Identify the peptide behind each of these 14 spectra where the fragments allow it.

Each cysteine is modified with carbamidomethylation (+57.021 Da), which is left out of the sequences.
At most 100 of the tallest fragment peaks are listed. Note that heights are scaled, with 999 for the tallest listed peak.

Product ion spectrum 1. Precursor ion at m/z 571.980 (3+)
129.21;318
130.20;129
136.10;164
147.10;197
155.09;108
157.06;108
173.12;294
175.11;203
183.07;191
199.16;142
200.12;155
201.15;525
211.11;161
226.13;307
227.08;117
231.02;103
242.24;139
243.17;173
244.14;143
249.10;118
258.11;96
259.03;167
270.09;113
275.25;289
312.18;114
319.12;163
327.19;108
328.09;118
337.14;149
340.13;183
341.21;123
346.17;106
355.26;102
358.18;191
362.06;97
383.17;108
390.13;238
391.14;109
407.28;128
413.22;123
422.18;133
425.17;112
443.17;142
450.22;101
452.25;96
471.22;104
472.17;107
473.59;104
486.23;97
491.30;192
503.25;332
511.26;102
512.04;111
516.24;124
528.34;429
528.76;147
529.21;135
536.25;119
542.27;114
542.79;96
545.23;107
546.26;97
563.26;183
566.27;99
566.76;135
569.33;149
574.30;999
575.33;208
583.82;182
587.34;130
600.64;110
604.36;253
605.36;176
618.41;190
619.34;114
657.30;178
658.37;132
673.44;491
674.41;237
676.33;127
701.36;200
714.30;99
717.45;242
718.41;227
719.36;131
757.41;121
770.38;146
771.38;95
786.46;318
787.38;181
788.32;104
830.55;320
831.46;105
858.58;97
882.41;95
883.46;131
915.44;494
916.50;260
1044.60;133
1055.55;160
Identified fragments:
mz,ion
147.10,y1 +K
275.25,y2 +K
491.30,y4 +TD
604.36,y5 +I
717.45,y6 +L
830.55,y7 +I
528.34,y9++ +PQ
657.30,y11++ +EE
757.41,y13++ +SL
201.15,b2 +EA
587.34,y5-NH3
183.07,b2-H2O
270.09,b3-H2O
383.17,b4-H2O
173.12,a2
831.46,y7 isotope
Match: EASLEEPQILITDKK (prob. 99%)
Modified residues: none | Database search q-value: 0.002 | Organism: Trichodesmium erythraeum | Order taken from the database: E1-A2, S3-L4, P7-Q8, T12-D13

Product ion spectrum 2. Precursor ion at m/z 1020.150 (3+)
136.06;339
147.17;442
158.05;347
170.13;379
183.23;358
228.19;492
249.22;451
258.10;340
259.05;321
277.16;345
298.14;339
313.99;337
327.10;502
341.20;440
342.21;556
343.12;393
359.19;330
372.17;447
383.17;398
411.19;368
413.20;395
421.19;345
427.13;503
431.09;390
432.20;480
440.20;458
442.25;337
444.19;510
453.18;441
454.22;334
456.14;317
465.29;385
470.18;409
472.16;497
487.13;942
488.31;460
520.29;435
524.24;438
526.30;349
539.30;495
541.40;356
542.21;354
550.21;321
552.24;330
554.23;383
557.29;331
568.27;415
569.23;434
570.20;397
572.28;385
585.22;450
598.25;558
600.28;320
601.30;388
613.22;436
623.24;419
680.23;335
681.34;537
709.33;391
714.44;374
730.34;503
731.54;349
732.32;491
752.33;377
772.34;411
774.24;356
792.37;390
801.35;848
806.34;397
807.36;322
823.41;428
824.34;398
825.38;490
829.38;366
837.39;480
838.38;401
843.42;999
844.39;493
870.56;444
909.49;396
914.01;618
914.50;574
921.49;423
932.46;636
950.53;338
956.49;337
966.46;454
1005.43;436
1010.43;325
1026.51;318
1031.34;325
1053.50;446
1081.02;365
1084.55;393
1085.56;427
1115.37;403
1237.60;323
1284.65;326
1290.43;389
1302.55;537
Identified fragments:
mz,ion
147.17,y1 +K
568.27,y4 +EEY
681.34,y5 +L
837.39,y7 +GV
1115.37,y9 +M(ox)M
472.16,b4
601.30,b5 +E
1084.55,b9
136.06,immonium Y
Match: LQETEQLLEESQSQLGEM(ox)MGVLEEYK via the M+1 peak (prob. 30%); alternatively LQETEQLLEESQSQLGEMM(ox)GVLEEYK via the M+1 peak (prob. 20%); alternatively LQETEQ(deam)LLEESQSQLGEM(ox)MGVLEEYK (prob. 20%)

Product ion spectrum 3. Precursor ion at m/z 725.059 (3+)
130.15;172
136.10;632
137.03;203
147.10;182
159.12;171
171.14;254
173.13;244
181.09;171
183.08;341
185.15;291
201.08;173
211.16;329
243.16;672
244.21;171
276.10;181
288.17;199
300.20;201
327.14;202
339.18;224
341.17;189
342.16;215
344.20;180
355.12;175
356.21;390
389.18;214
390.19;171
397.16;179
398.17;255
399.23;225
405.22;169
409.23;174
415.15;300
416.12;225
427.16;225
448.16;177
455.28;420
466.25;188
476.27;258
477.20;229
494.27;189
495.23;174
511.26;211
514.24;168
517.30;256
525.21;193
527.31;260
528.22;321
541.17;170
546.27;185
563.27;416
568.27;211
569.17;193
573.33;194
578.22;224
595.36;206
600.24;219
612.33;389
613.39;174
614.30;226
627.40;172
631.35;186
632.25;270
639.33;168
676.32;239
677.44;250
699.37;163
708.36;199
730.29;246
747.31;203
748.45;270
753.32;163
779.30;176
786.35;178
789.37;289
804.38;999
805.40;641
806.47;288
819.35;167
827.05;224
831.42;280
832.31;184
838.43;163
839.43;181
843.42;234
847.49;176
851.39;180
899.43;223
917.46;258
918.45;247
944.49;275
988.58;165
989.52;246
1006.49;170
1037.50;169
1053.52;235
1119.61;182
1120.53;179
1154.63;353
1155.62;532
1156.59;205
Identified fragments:
mz,ion
147.10,y1 +K
276.10,y2 +E
389.18,y3 +L
476.27,y4 +S
563.27,y5 +S
676.32,y6 +L
804.38,y8 +GA
917.46,y9 +L
988.58,y10 +A
1119.61,y11 +M
243.16,b2 +IE
356.21,b3 +L
455.28,b4 +V
568.27,b5 +I
639.33,b6 +A
1053.52,b10
527.31,b10++
546.27,y5-NH3
Match: IELVIANNDAMALGALSSLEK via the M+1 peak (prob. 99%)
Modified residues: none | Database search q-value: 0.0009 | Organism: Trichodesmium erythraeum | Order taken from the database: I1-E2, N7-A10, G14-A15

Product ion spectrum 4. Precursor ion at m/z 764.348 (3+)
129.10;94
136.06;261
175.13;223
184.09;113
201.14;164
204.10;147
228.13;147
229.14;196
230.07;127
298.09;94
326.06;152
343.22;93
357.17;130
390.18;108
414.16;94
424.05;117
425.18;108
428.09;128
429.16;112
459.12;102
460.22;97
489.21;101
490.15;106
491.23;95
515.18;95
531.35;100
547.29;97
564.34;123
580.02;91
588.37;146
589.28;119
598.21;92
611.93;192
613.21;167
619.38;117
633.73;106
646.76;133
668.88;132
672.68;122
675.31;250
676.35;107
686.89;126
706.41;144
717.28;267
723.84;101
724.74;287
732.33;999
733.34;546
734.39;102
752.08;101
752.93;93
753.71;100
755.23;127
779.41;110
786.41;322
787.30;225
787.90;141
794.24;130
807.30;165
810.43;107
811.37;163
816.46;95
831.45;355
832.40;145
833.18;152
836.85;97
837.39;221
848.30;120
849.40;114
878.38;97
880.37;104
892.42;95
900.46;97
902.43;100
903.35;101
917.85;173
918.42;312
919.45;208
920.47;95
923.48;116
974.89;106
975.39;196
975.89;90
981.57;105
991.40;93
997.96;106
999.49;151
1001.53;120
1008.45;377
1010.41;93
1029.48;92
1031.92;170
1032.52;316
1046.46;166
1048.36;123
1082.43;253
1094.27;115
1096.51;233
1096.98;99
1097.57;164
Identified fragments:
mz,ion
175.13,y1 +R
531.35,y5
588.37,y6 +G
675.31,y7 +S
732.33,y8 +G
831.45,y9 +V
918.42,y10 +S
1046.46,y11 +Q
836.85,y16++
974.89,y18++ +FE
1031.92,y19++ +N
229.14,b2 +NN
490.15,b4 +NF
1082.43,b9
326.06,b3-NH3
136.06,immonium Y
676.35,y7 isotope
733.34,y8 isotope
832.40,y9 isotope
919.45,y10 isotope
Match: NNNFEVQVDYQSVGSGAGVER with a sodium ion in place of a proton (+21.982 Da); the site is not settled (prob. 90%)
Organism: Trichodesmium erythraeum

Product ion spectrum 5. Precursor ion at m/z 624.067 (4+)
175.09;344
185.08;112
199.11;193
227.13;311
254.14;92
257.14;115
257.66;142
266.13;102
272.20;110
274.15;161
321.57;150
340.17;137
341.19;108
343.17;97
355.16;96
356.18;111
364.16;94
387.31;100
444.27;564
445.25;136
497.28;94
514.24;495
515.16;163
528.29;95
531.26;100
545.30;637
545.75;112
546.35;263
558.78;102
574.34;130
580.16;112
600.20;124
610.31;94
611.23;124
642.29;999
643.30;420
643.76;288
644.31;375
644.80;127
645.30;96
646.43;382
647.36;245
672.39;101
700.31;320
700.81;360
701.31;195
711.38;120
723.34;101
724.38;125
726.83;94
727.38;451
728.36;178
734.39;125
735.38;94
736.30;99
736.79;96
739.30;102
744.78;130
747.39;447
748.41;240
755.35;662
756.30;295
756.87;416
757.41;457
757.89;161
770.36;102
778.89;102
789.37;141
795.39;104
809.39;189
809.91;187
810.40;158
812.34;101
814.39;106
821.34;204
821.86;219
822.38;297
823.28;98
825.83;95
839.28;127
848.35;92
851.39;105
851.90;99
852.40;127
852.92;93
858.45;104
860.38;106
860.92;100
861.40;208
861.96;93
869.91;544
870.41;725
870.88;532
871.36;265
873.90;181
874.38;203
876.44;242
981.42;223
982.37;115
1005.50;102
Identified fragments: nothing assigned
Match: no reliable match

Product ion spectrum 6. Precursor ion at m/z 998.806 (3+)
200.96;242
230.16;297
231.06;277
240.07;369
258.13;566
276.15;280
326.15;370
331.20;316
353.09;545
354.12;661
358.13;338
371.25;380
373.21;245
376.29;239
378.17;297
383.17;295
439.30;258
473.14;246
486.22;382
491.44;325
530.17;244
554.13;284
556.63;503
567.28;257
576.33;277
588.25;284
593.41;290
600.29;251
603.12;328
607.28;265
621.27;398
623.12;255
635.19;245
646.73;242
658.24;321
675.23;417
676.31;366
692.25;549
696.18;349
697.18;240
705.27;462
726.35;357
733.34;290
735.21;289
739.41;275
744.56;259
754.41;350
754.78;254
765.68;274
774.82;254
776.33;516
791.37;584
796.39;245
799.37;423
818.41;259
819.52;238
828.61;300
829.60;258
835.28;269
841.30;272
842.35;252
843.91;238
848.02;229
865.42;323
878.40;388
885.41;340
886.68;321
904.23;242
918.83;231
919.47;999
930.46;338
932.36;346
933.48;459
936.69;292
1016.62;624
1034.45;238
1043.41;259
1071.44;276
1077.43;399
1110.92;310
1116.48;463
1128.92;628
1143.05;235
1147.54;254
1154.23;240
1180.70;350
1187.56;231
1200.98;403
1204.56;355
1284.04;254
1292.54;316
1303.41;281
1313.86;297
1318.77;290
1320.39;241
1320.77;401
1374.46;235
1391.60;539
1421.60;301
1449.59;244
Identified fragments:
mz,ion
276.15,y2 +EK
621.27,y5 +MLT
692.25,y6 +A
791.37,y7 +V
919.47,y8 +Q
567.28,y10++ +DV
1204.56,y11 +A
1449.59,y14 +TGS
258.13,b2 +QE
371.25,b3 +I
600.29,b10++
240.07,b2-H2O
230.16,a2
1034.45,a9
Match: QEIIGEYQTHETDTGSADVQVAMLTEK via the M+1 peak (prob. 95%)
Modified residues: none | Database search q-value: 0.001 | Organism: Trichodesmium erythraeum | Order taken from the database: Q1-E2, I4-H10, E11-D13, T14-S16, D18-V19, M23-T25, E26-K27

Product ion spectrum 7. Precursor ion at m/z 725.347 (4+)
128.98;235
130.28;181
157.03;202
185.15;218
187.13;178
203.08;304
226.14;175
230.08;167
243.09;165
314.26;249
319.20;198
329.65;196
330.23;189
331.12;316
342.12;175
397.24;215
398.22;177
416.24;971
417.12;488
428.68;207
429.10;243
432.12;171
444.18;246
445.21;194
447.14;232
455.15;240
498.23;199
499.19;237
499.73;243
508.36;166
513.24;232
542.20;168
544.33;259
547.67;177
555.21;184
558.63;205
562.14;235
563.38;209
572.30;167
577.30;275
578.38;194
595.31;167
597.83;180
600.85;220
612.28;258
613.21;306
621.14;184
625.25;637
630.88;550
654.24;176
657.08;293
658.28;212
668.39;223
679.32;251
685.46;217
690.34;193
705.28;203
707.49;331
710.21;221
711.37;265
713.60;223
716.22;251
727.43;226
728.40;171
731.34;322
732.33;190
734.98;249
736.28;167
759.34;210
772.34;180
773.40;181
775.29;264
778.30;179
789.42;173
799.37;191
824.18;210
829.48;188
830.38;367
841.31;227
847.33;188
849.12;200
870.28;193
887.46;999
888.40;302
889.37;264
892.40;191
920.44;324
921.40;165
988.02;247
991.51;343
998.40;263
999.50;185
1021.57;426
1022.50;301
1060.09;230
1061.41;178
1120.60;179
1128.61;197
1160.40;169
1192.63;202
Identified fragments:
mz,ion
319.20,y3 +GDK
416.24,y4 +P
544.33,y5 +K
773.40,y7 +DN
830.38,y8 +G
887.46,y9 +G
508.36,y10++ +Q
1128.61,y11 +L
1060.09,y19++
1160.40,y21++ +SI
203.08,b2 +SD
331.12,b3 +Q
432.12,b4 +T
1120.60,b20++
888.40,y9 isotope
Match: SDQTM(ox)SIYTYHLLEALQGGDNKPGDK via the M+1 peak (prob. 99%)
Modified residues: oxidation on M5 | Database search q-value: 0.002 | Organism: Trichodesmium erythraeum | Order taken from the database: S1-D2, S6-I7, Y8-A15, G24-K26

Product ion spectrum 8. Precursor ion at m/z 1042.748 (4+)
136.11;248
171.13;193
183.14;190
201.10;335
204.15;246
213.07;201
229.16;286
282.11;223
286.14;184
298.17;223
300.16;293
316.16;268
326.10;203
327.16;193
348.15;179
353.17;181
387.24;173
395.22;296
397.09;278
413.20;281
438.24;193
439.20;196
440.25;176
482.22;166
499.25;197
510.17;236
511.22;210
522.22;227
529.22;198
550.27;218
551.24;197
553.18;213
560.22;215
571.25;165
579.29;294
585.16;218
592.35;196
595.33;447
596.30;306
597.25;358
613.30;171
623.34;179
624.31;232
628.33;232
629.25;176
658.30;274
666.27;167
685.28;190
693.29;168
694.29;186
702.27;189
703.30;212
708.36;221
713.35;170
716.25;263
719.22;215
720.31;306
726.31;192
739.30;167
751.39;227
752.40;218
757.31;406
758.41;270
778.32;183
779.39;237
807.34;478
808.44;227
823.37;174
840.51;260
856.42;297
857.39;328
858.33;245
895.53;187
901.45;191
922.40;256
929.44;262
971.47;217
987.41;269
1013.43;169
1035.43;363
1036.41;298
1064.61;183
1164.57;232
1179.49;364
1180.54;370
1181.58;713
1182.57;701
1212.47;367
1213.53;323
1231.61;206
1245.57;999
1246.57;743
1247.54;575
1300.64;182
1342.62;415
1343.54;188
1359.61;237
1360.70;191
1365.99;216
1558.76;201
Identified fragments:
mz,ion
204.15,y2 +GK
693.29,y6
807.34,y7 +N
922.40,y8 +D
1035.43,y9 +L
1245.57,y11 +PI
623.34,y11++
823.37,y15++
929.44,y17++ +PD
1212.47,y22++
229.16,b2 +EV
300.16,b3 +A
571.25,b6 +VDG
757.31,b7 +W
856.42,b8 +V
413.20,y4-H2O
529.22,y5-NH3
282.11,b3-H2O
739.30,b7-H2O
201.10,a2
136.11,immonium Y
808.44,y7 isotope
1036.41,y9 isotope
Match: EVAVDGWVGGFEQSNPAFAYPSPDLSSLPILDNM(ox)DNIGK via the M+2 peak (prob. 80%); alternatively EVAVDGWVGGFEQSN(deam)PAFAYPSPDLSSLPILDNM(ox)DNIGK via the M+1 peak (prob. 5%)
Organism: Trichodesmium erythraeum

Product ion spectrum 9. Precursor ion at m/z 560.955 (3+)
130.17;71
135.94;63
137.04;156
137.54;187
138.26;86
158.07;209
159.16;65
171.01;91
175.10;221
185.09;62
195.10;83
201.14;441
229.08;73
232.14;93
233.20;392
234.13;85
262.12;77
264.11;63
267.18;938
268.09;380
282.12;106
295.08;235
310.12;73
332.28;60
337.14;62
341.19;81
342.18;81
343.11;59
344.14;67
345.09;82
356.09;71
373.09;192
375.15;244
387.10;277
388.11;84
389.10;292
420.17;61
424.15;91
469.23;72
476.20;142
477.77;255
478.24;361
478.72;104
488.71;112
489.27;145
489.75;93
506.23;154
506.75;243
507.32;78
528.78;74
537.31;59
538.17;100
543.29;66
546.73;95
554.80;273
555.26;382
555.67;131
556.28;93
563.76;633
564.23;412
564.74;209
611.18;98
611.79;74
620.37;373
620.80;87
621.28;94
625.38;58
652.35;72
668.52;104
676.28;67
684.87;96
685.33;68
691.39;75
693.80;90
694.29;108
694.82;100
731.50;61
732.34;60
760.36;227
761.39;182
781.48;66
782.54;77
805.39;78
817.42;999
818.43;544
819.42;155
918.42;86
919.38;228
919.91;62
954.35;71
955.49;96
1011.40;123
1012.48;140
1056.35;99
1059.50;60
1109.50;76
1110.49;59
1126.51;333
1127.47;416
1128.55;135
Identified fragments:
mz,ion
175.10,y1 +R
389.10,y3 +TL
195.10,y3++
476.20,y4 +S
760.36,y7 +GNI
817.42,y8 +G
954.35,y9 +H
478.24,y9++
1011.40,y10 +G
506.75,y10++
1126.51,y11 +N(deam)
563.76,y11++
620.37,y12++ +I
694.29,y13++ +F
295.08,b2 +FF
555.26,b4 +FI
546.73,b10++
158.07,y1-NH3
1109.50,y11-NH3
537.31,b4-H2O
652.35,b5-H2O
267.18,a2
818.43,y8 isotope
1110.49,y11-NH3 isotope
Match: FFFIN(deam)GHGGNISTLR (prob. 50%); alternatively FFFINGHGGN(deam)ISTLR (prob. 25%)

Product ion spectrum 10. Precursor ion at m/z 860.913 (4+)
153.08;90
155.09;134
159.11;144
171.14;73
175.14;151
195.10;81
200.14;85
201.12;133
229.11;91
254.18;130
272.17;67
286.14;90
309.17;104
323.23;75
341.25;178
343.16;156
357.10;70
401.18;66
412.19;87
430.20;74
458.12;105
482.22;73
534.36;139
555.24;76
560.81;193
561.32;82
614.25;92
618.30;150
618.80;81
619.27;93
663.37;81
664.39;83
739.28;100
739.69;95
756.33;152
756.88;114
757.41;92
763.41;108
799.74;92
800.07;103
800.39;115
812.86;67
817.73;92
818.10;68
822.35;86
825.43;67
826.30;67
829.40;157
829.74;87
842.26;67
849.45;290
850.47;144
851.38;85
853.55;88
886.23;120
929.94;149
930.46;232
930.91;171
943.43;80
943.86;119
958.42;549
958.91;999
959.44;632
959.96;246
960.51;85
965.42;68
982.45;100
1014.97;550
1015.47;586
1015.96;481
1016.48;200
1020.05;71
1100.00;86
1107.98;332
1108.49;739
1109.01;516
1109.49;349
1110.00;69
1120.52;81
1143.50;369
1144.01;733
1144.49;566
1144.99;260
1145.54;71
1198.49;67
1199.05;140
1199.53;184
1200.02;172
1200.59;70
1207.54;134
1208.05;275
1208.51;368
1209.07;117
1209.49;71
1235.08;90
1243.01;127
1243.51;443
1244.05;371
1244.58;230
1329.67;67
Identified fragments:
mz,ion
175.14,y1 +R
534.36,y4 +LFV
663.37,y5 +E
849.45,y7 +GE
1120.52,y9 +RD
560.81,y9++
618.30,y10++ +D
812.86,y13++ +IFE
929.94,y15++ +HP
958.91,y16++ +G
1015.47,y17++ +L
1108.49,y18++ +W
739.28,y18+++
1144.01,y19++ +A
1208.05,y20++ +Q
1243.51,y21++ +A
829.40,y21+++
943.43,y25+++
254.18,b3 +VGP
614.25,b6 +MNN(deam)
763.41,b15++
965.42,b19++
482.22,b5-NH3
825.43,b9-H2O
826.30,b9-NH3
1208.51,b13-H2O
357.10,a4
159.11,immonium W
850.47,y7 isotope
Match: VGPMNN(deam)GDGLAQAWLGHPIFEDRDGEELFVR (prob. 75%); alternatively VGPMN(deam)NGDGLAQAWLGHPIFEDRDGEELFVR (prob. 10%)
Organism: Trichodesmium erythraeum

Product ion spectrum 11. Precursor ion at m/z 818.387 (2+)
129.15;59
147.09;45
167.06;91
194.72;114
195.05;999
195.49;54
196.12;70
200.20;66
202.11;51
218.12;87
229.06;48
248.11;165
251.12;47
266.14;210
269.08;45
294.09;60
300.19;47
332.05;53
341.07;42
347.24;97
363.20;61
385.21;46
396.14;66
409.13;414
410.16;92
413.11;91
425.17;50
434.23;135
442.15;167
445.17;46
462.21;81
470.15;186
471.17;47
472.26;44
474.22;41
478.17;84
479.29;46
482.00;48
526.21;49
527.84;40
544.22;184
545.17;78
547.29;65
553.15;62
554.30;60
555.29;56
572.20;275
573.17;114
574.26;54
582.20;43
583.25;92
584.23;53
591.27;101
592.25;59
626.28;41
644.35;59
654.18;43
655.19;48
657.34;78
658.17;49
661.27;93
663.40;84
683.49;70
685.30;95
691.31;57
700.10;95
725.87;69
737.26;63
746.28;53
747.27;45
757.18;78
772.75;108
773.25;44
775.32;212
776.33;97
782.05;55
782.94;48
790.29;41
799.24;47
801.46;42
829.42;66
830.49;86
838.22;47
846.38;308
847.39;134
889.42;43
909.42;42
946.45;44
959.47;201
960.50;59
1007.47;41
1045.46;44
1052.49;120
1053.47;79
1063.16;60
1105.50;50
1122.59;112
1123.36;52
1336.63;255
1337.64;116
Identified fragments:
mz,ion
147.09,y1 +K
248.11,y2 +T
363.20,y3 +D
478.17,y4 +D
591.27,y5 +I
889.42,y8 +AQV
1052.49,y9 +Y
583.25,y10++ +I
775.32,y13++ +N(deam)MH
946.45,b8
1045.46,b9 +V
129.15,y1-H2O
1053.47,y9 isotope
Match: SN(deam)MHIYAQVIDDTK (prob. 70%); alternatively SNMHIYAQ(deam)VIDDTK (prob. 10%)

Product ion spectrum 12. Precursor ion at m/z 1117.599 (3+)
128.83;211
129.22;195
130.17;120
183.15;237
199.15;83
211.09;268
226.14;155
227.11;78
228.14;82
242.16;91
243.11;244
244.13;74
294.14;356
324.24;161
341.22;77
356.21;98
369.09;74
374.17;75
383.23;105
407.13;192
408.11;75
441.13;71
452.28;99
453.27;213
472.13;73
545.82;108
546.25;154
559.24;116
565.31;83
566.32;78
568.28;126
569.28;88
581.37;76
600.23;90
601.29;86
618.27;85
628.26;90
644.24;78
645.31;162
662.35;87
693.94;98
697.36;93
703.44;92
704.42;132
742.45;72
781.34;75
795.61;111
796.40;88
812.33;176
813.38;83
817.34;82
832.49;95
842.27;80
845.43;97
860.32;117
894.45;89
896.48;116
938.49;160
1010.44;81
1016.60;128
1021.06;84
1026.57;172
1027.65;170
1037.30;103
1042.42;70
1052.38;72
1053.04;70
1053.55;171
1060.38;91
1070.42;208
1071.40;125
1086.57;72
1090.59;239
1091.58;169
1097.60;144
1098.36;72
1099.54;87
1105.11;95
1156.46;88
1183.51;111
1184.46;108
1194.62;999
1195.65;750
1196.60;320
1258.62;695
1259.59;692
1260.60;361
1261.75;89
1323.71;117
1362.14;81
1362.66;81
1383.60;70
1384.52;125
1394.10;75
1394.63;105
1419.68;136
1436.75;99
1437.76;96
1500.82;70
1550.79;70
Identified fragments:
mz,ion
559.24,y5
894.45,y8 +TM(ox)S
1090.59,y10 +PV
545.82,y10++
581.37,y11++ +A
1258.62,y12 +P
693.94,y13++ +K
1500.82,y14 +N
1021.06,y19++
1394.10,y25++
242.16,b2 +LK
452.28,b4 +PL
565.31,b5 +L
938.49,b8 +EDE
1053.55,b9 +D
228.14,y2-H2O
341.22,y3-H2O
1086.57,b19-H2O++
1091.58,y10 isotope
1259.59,y12 isotope
Match: LKPLLEDEDEELAELLNKPAPVTM(ox)SLSLAR (prob. 90%)
Modified residues: oxidation on M24 | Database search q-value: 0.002 | Organism: Trichodesmium erythraeum | Order taken from the database: L1-K2, P3-L4, E6-E8, L12-L16, P21-V22, T23-S25, L26-R30

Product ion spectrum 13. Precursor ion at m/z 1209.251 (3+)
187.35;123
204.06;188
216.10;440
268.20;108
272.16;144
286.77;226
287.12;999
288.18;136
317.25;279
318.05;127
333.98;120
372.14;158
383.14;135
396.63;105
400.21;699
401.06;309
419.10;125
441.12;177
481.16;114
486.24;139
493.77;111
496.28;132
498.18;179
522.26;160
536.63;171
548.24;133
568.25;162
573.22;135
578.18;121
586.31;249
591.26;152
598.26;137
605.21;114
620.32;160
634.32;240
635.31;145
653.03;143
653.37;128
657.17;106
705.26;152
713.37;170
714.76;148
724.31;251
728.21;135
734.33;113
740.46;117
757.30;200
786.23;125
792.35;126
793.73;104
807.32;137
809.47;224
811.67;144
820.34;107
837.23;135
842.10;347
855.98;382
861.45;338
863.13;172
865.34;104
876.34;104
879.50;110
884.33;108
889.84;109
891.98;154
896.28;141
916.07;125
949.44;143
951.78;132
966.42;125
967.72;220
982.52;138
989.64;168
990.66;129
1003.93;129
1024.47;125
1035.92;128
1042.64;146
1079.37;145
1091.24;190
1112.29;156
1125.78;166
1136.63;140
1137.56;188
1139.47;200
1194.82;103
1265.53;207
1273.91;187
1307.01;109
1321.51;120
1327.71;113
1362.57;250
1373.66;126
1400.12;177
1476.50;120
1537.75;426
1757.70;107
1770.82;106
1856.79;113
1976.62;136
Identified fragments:
mz,ion
204.06,y2 +GK
317.25,y3 +I
634.32,y6 +STE
705.26,y7 +A
982.52,y9 +NY
1136.63,y11 +GP
1265.53,y12 +Q(deam)
757.30,y14++ +TM(ox)
1400.12,y25++
216.10,b2 +SQ
287.12,b3 +A
400.21,b4 +L
383.14,b4-NH3
496.28,b5-NH3
809.47,b9-H2O
Match: SQALIDGAATAVYNKFPYTTTM(ox)Q(deam)GPNYASTEIGK (prob. 45%); alternatively SQALIDGAATAVYN(deam)KFPYTTTM(ox)QGPNYASTEIGK (prob. 20%); alternatively SQALIDGAATAVYNKFPYTTTM(ox)QGPN(deam)YASTEIGK (prob. 10%)

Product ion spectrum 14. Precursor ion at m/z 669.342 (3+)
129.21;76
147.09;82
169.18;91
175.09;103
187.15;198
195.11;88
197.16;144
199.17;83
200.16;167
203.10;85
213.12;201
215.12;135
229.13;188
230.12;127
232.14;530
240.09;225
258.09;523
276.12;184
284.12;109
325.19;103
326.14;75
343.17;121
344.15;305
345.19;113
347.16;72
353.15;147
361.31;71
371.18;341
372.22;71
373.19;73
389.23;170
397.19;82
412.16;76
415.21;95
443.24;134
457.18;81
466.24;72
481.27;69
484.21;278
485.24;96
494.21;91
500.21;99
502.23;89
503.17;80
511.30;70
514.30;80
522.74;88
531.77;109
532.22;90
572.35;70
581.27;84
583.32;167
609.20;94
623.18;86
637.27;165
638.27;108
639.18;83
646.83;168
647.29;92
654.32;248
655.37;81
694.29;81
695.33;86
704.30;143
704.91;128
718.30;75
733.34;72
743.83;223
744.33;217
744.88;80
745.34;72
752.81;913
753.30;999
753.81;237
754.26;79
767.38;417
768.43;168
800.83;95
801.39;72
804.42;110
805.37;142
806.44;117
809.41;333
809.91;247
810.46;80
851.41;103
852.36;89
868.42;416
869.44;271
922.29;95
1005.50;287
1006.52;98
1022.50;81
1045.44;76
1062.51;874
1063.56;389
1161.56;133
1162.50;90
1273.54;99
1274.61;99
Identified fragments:
mz,ion
232.14,y2 +GR
347.16,y3 +N(deam)
484.21,y4 +H
583.32,y5 +V
654.32,y6 +A
767.38,y7 +I
868.42,y8 +T
1005.50,y9 +H
1062.51,y10 +G
531.77,y10++
1161.56,y11 +V
646.83,y12++ +M
704.30,y13++ +D
753.30,y14++ +P
809.41,y15++ +I
276.12,b3 +SST
389.23,b4 +I
502.23,b5 +I
215.12,y2-NH3
466.24,y4-H2O
637.27,y6-NH3
851.41,y8-NH3
1045.44,y10-NH3
258.09,b3-H2O
371.18,b4-H2O
147.09,a2
175.09,y1 or b2
581.27,y11++ or b6-H2O
372.22,b4-H2O isotope
485.24,y4 isotope
655.37,y6 isotope
768.43,y7 isotope
869.44,y8 isotope
1006.52,y9 isotope
1063.56,y10 isotope
1162.50,y11 isotope
Match: SSTIIPDMVGHTIAVHN(deam)GR (prob. 99%)
Modified residues: deamidation on N17 | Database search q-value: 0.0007 | Organism: Trichodesmium erythraeum | Order taken from the database: S1-T3, G18-R19

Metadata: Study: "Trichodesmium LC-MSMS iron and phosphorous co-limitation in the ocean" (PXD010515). The sample was obtained from Trichodesmium erythraeum IMS101. Sample conditions: strain: IMS101. The sample was digested using trypsin. Instrument for these spectra: Orbitrap Fusion. Fragment m/z values are accurate only to about 0.5.